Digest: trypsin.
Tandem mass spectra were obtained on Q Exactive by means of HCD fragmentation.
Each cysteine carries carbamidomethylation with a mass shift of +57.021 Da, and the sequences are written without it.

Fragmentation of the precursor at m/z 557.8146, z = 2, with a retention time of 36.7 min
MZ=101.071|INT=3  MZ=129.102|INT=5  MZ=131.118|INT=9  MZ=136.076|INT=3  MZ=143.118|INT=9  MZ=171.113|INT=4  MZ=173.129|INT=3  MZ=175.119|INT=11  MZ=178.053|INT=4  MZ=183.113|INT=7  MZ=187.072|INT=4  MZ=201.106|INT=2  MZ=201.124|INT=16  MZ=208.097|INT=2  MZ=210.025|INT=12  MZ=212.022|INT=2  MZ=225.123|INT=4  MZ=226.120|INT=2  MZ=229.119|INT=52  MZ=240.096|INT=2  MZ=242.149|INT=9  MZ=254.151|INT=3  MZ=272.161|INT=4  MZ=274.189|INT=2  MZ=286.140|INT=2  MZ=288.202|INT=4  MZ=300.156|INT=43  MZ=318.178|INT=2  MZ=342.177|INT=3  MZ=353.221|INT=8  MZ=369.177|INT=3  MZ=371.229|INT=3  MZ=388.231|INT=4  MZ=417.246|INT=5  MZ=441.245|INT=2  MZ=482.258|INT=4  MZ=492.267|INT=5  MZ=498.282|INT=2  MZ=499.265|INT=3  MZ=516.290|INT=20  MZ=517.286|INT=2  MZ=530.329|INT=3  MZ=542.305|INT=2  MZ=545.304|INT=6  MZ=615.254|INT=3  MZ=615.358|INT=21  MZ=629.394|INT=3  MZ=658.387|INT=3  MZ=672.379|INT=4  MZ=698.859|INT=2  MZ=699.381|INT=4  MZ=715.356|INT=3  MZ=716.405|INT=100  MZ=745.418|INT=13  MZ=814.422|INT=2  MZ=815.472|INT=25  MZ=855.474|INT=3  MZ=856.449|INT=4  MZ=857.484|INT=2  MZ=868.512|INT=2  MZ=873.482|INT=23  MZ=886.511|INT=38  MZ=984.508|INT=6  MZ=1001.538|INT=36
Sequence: IDAVTVQNVR, 99%
Molecular formula: C47H83N15O16; Monoisotopic mass: 1113.6142 Da; Precursor error: +0.4 ppm; Bonds covered: 9 of 9; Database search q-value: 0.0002; Order not shown by the fragments: none
Fragment assignments: 101.07: Q immonium, 143.12: AV-CO internal, 171.11: AV internal, 175.12: y1, 187.07: DA internal, 201.12: a2, 229.12: b2, 272.16: a3, 274.19: y2, 286.14: DAV internal, 300.16: b3, 342.18: VQN internal, 371.23: AVTV internal, 388.23: y3, 441.25: VQNV internal, 482.26: b5-H2O, 492.27: y9-H2O++, 498.28: y4-H2O, 499.27: y4-NH3, 516.29: y4, 615.36: y5, 699.38: y6-NH3, 716.41: y6, 815.47: y7, 886.51: y8, 984.51: y9-NH3, 1001.54: y9